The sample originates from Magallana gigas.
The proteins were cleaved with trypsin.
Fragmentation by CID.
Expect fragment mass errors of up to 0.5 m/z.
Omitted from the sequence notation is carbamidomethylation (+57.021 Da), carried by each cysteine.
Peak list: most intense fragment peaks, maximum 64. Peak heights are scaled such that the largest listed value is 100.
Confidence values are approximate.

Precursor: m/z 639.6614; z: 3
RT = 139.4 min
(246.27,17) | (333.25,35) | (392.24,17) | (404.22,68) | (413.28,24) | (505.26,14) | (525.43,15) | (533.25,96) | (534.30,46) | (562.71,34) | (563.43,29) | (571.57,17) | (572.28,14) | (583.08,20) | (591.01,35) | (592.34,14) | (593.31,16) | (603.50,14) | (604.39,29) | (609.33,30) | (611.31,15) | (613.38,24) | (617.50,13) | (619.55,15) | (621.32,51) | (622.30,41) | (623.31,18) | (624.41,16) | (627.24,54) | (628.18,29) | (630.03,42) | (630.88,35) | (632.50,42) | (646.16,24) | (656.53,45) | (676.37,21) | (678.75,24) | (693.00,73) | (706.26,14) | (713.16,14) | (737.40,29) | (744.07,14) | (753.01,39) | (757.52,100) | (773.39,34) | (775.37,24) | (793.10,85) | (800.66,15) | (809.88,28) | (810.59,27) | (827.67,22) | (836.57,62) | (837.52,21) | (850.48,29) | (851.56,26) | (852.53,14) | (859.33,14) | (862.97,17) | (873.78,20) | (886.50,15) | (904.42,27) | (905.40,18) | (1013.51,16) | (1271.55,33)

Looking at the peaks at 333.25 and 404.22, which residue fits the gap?
Observed difference: 70.97. Matching residue: alanine (A). Residue mass: 71.04.

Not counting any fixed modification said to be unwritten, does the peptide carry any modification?
Negative.

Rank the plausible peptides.
GIQNPVQLYEEIEASAR
Confidence in the match: 0.99
Alternative assignments: -

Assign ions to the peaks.
757.52 = b13++, 533.25 = y5, 793.10 = b14++, 693.00 = b12++, 404.22 = y4, 836.57 = b15++, 627.24 = b11-H2O++, 753.01 = y13++, 591.01 = y10++, 333.25 = y3, 562.71 = b10-H2O++, 1271.55 = b11, 609.33 = b6, 850.48 = b8, 737.40 = b7, 809.88 = y14++, 904.42 = y8, 775.37 = y7, 413.28 = b4, 905.40 = y8 13C, 862.97 = b16-H2O++, 246.27 = y2, 1013.51 = b9, 525.43 = y9-H2O++, 572.28 = b10++, 744.07 = y13-H2O++, 592.34 = b6-NH3